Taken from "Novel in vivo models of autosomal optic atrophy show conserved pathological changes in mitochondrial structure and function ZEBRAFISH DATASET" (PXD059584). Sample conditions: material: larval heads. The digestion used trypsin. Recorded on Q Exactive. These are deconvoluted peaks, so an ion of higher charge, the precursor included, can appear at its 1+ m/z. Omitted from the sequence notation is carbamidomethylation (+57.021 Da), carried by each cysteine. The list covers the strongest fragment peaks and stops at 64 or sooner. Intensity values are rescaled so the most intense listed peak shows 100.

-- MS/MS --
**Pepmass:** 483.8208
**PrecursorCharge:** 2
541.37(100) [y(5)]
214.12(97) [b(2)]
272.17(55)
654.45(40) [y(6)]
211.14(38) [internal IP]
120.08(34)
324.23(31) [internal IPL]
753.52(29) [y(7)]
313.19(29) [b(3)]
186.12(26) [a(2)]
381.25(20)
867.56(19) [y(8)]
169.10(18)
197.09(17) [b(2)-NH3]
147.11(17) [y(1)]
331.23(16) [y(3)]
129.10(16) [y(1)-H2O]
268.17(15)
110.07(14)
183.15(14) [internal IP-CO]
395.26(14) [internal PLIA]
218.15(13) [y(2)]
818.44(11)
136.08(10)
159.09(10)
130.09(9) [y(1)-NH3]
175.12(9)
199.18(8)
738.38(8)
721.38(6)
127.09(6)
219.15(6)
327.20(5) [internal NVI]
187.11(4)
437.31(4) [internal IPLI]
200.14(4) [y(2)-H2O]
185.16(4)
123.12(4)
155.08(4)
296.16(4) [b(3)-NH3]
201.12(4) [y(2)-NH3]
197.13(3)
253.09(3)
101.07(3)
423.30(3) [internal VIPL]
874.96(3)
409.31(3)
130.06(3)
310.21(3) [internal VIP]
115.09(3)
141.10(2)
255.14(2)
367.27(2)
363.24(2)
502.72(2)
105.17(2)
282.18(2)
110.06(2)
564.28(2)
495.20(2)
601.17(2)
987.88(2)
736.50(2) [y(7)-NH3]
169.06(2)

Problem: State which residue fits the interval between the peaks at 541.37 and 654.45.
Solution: Gap of 113.08 observed, consistent with residue mass 113.08 for leucine or isoleucine (L/I).

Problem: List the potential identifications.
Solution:
1) VNVIPLIAK (prob. 99%)

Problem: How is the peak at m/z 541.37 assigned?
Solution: m/z 541.37 is due to y(5), that is, the last 5 residues (PLIAK), charge 1+.

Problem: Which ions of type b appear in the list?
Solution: b2 and b3.